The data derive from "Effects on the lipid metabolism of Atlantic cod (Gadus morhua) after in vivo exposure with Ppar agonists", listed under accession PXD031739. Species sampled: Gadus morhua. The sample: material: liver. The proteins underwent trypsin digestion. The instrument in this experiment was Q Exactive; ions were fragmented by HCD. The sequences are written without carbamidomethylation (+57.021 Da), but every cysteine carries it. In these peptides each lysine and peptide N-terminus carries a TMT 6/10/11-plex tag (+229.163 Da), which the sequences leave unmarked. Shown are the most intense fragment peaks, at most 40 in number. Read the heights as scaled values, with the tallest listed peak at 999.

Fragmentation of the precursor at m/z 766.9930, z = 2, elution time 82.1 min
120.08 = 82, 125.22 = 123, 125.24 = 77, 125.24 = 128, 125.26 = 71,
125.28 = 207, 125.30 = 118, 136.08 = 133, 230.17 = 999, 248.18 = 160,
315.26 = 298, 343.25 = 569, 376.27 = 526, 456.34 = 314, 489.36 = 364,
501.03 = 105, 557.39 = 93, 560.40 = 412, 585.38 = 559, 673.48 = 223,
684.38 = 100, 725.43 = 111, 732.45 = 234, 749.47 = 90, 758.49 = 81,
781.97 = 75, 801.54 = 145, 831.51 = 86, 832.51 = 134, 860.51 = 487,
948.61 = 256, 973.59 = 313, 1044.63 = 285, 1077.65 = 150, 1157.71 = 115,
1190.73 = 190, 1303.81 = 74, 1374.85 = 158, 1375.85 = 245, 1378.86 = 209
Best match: LLEFQLALK (confidence 0.99)
Calculated mass: 1531.9743 Da; Intensity explained: 74%; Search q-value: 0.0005; Source protein: Stress-induced-phosphoprotein 1 (stip1, A0A8C5AZP9); Organism: Gadus morhua; Residues whose order the peaks leave open: none
Fragment assignments: 120.08 (F immonium); 230.17 (tag ion); 315.26 (a1); 343.25 (b1); 376.27 (y1); 456.34 (b2); 489.36 (y2); 557.39 (a3); 560.40 (y3); 585.38 (b3); 673.48 (y4); 732.45 (b4); 801.54 (y5); 832.51 (a5); 860.51 (b5); 948.61 (y6); 973.59 (b6); 1044.63 (b7); 1077.65 (y7); 1157.71 (b8); 1190.73 (y8)